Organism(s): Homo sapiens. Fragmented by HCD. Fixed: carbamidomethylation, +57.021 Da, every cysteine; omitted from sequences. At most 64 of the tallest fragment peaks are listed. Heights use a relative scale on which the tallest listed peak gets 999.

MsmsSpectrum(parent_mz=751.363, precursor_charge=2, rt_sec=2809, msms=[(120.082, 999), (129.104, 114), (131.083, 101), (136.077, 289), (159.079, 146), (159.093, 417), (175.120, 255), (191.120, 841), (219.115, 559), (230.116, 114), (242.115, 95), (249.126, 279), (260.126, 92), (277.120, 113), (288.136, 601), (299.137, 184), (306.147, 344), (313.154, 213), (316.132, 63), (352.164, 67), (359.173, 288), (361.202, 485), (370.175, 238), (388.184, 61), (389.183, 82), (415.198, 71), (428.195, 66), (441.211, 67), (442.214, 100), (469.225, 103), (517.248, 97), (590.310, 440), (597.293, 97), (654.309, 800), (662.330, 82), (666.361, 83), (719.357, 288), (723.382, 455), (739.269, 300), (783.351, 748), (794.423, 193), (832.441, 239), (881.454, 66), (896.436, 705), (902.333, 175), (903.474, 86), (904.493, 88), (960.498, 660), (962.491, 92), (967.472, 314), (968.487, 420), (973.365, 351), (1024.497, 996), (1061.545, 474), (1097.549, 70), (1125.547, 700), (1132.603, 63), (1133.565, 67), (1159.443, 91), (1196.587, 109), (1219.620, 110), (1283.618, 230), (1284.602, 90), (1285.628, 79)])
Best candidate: AFSATGALEGQM[Oxidation]FR
Confidence in the match: 99%
Formula: C65H100N18O21S; Theoretical neutral mass: 1500.7031 Da; Bonds covered: 11 of 13; Precursor neutral mass: 1500.711 Da
Interpreted peaks:
120.082 → imm F
131.083 → int. SA-CO
159.079 → int. SA
175.120 → y1
191.120 → a2
219.115 → b2
230.116 → int. ATG
242.115 → int. SAT-H2O
260.126 → int. SAT
288.136 → b3-H2O
306.147 → b3
359.173 → b4-H2O
469.225 → y3
517.248 → b6-H2O
590.310 → y5-CH4SO
597.293 → y4
654.309 → y5
719.357 → y6-CH4SO
783.351 → y6
832.441 → y7-CH4SO
896.436 → y7
903.474 → y8-CH4SO
960.498 → y9-CH4SO
967.472 → y8
1024.497 → y9
1061.545 → y10-CH4SO
1125.547 → y10
1196.587 → y11
1219.620 → y12-CH4SO
1283.618 → y12